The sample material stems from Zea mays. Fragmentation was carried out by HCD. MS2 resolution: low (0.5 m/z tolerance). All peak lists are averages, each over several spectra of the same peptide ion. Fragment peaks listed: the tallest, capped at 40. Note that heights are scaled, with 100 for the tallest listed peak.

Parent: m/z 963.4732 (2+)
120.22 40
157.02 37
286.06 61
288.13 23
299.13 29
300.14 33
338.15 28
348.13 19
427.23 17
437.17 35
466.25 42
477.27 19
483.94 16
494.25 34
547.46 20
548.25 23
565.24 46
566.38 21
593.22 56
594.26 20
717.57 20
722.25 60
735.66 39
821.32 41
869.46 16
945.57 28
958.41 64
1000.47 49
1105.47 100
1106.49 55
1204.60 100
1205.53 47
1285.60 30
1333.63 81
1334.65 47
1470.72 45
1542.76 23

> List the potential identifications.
{"VGEVAHEVFYTEVFSGR": 0.99}

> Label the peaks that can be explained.
466.25  y4
565.24  y5
958.41  y8
1105.47  y9
1204.60  y10
1333.63  y11
1470.72  y12
735.66  y12^2
157.02  b2
286.06  b3
593.22  b6
722.25  b7
821.32  b8
548.25  y5-NH3
120.22  imm. F
566.38  y5 M+1
594.26  b6 M+1
1106.49  y9 M+1
1205.53  y10 M+1
1334.65  y11 M+1

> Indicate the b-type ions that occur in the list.
b2, b3, b6, b7 and b8.

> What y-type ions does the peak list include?
y4, y5, y8, y9, y10, y11 and y12.